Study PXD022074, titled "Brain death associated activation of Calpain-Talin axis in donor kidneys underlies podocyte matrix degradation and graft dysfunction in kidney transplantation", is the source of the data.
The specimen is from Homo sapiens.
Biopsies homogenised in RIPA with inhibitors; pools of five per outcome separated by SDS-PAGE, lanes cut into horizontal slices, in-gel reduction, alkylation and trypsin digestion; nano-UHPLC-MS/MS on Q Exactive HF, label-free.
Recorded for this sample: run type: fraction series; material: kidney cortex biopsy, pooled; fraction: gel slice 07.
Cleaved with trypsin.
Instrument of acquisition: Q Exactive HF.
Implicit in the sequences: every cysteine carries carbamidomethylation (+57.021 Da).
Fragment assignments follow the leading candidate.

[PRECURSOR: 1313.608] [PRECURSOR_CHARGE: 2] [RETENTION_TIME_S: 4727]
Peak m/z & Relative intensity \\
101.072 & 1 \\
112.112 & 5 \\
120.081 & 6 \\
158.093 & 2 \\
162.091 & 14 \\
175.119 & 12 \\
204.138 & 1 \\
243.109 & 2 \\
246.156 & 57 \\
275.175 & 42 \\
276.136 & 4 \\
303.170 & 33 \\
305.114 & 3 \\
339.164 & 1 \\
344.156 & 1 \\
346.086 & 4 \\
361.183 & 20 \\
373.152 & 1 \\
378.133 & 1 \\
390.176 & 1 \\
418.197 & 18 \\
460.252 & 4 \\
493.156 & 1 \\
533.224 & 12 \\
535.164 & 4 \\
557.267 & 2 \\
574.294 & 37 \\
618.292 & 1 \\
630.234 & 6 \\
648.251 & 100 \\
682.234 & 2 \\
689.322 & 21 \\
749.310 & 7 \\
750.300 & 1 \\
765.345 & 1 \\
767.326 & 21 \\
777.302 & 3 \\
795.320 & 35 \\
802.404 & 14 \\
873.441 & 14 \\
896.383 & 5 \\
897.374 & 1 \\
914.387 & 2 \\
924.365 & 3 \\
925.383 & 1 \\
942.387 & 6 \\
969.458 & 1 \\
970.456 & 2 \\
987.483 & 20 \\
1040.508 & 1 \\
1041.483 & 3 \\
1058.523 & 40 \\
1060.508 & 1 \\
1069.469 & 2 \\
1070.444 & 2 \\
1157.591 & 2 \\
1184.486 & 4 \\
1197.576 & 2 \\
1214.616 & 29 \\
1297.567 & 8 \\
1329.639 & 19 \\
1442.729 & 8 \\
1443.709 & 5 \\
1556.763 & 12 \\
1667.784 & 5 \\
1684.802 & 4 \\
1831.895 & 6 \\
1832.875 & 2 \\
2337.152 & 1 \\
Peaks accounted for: 175.12 [y1], 246.16 [y2], 361.18 [y3], 460.25 [y4], 574.29 [y5], 689.32 [y6], 802.40 [y7], 873.44 [y8], 987.48 [y9], 1058.52 [y10], 1157.59 [y11], 1214.62 [y12], 1329.64 [y13], 1442.73 [y14], 1556.76 [y15], 1831.90 [y17], 303.17 [b2], 418.20 [b3], 533.22 [b4], 648.25 [b5], 795.32 [b6], 942.39 [b7], 1070.44 [b8], 1184.49 [b9], 1297.57 [b10], 158.09 [y1-17], 344.16 [y3-17], 557.27 [y5-17], 970.46 [y9-17], 1040.51 [y10-18], 1197.58 [y12-17], 1667.78 [y16-17], 630.23 [b5-18], 777.30 [b6-18], 112.11 [a1], 275.18 [a2], 767.33 [a6], 914.39 [a7], 243.11 [internal QN], 276.14 [internal FQ], 346.09 [internal DDD], 390.18 [internal FQN], 493.16 [internal DDDF], 101.07 [imm. Q], 120.08 [imm. F]
Best match: [Delta:H(2)C(2)]-IYDDDFFQNLDGVANALDNVDAR (0.85)
Monoisotopic mass: 2625.1983 Da | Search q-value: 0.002 | From protein: Ubiquitin-like modifier-activating enzyme 1 (UBA1, P22314) | Protein positions: 559-581 | Organism: Homo sapiens | Observed mass: 2625.201 Da | Stretches of unproven order: I1-Y2